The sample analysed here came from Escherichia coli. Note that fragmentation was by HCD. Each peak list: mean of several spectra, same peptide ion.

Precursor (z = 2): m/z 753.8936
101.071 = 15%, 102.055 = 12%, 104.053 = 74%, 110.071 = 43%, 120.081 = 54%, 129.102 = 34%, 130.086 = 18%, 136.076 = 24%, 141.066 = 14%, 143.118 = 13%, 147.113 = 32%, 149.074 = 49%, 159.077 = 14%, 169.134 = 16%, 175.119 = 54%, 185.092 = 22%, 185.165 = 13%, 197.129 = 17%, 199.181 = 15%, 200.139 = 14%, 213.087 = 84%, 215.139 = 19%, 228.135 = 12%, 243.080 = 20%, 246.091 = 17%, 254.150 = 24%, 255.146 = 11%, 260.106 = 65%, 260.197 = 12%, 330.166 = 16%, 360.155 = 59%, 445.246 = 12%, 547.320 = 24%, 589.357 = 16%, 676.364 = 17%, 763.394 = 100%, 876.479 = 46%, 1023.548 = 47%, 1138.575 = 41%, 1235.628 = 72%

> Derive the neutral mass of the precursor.
Neutral mass = 2 × (m/z − 1.00728) = 1505.773 Da.

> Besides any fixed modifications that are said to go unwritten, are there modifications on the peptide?
No reportable modification.

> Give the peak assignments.
ion	m/z
y1	175.119
y5	547.320
y6	676.364
y7	763.394
y8	876.479
y9	1023.548
y10	1138.575
y11	1235.628
b2	159.077
b2-H2O	141.066
b3-H2O	254.150
PD-CO internal	185.092
TL-H2O internal	197.129
PD internal	213.087
TL internal	215.139
ISE internal	330.166
PDF internal	360.155
imm E	102.055
imm F	120.081

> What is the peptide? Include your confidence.
- GTLPDFISETASIR (prob. 0.99)

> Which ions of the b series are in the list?
b2.

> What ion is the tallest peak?
Identity of m/z 763.394: y7 - the last 7 residues (SETASIR), charge 1+.